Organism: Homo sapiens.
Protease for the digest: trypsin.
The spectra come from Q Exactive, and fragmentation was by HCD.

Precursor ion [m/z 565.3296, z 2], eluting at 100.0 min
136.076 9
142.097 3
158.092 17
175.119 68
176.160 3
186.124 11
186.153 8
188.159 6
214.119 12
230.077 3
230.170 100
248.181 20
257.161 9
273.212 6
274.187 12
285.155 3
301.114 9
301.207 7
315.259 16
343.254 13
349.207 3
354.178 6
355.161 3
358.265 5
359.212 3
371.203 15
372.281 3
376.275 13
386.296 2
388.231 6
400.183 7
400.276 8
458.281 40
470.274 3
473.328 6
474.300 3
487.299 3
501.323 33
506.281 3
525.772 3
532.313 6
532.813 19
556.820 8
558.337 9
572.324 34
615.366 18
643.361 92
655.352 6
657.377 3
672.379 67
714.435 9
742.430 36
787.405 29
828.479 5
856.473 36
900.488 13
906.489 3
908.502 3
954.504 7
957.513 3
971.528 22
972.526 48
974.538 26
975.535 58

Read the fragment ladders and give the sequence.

For precursor m/z 565.3296 and charge 2+: neutral mass 1128.645 Da.

y-ion series, C-terminus onward, starting at 19.018 (water plus a proton):
y1 175.119: +156.101 = R
y2 274.187: +99.068 = V
y3 388.231: +114.044 = N
y4 487.299: +99.068 = V
y5 558.337: +71.038 = A
y6 672.379: +114.042 = N
y7 787.405: +115.026 = D
Delta mass, final y ion to intact peptide (MH+): 342.25 = L/I with the terminal +229.16

b-ion ladder, read starting at the N-terminus, from a single proton (1.007):
b1 343.254: +342.247 = L/I with the terminal +229.16
b2 458.281: +115.027 = D
b3 572.324: +114.043 = N
b4 643.361: +71.037 = A
b5 742.430: +99.069 = V
b6 856.473: +114.043 = N
From the final b ion to the whole peptide (MH+ minus water): 255.17 = possibly R + V

Sequence matched: (tmt)-IDNAVNVR (theoretical mass 1128.645 Da). The ladders do not distinguish L from I.

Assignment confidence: 99%
Peak annotations: 158.09 y1-NH3 | 175.12 y1 | 186.12 internal VN-CO | 214.12 internal VN | 230.08 internal DN | 230.17 cleaved tag | 257.16 y2-NH3 | 274.19 y2 | 285.16 internal NAV | 301.11 internal DNA | 315.26 a1 | 343.25 b1 | 371.20 y3-NH3 | 388.23 y3 | 400.18 internal DNAV | 458.28 b2 | 470.27 y4-NH3 | 487.30 y4 | 556.82 parent-NH3^2+ | 558.34 y5 | 572.32 b3 | 615.37 a4 | 643.36 b4 | 655.35 y6-NH3 | 672.38 y6 | 714.44 a5 | 742.43 b5 | 787.41 y7 | 828.48 a6 | 856.47 b6